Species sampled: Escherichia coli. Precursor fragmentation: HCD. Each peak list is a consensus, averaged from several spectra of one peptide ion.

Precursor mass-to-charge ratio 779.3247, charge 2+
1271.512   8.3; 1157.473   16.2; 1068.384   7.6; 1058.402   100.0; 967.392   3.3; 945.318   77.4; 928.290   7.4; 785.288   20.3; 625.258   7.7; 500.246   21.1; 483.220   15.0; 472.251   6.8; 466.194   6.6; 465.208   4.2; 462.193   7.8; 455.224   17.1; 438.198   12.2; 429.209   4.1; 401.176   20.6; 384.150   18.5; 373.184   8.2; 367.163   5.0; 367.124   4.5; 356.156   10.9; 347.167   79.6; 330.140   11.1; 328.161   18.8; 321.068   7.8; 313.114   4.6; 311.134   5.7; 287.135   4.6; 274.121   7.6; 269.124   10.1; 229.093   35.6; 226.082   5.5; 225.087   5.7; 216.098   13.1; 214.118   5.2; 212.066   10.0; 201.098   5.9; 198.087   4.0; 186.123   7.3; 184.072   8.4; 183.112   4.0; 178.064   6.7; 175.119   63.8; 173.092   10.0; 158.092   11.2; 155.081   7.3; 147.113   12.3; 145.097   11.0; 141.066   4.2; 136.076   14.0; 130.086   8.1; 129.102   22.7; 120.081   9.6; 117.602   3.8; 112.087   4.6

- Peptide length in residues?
  Peptide length = 13 residues.

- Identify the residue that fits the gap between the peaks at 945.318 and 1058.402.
  Subtraction gives 113.084, which matches the residue mass of leucine or isoleucine (L/I) (113.084).

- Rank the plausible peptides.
  ATNNVIC[Carbamidomethyl]C[Carbamidomethyl]YDGDR
Match confidence: confident

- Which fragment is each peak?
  [(112.09, "immonium R-NH3"), (136.08, "immonium Y"), (145.10, "a2"), (155.08, "b2-H2O"), (158.09, "y1-NH3"), (173.09, "b2"), (175.12, "y1"), (186.12, "int NV-CO"), (198.09, "int TN-H2O"), (201.10, "int NN-CO"), (214.12, "int NV"), (216.10, "int TN"), (229.09, "int NN"), (269.12, "b3-H2O"), (274.12, "int IC[Carbamidomethyl]"), (287.14, "b3"), (321.07, "int C[Carbamidomethyl]C[Carbamidomethyl]"), (328.16, "int NNV"), (330.14, "y3-NH3"), (347.17, "y3"), (373.18, "a4"), (384.15, "b4-NH3"), (401.18, "b4"), (429.21, "int TNNV"), (462.19, "y4"), (472.25, "a5"), (483.22, "b5-NH3"), (500.25, "b5"), (625.26, "y5"), (785.29, "y6"), (928.29, "y7-NH3"), (945.32, "y7"), (1058.40, "y8"), (1157.47, "y9"), (1271.51, "y10")]

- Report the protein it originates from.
  DNA primase (dnaG, P0ABS5), residues 300 to 312.

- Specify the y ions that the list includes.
  y1, y3, y4, y5, y6, y7, y8, y9 and y10.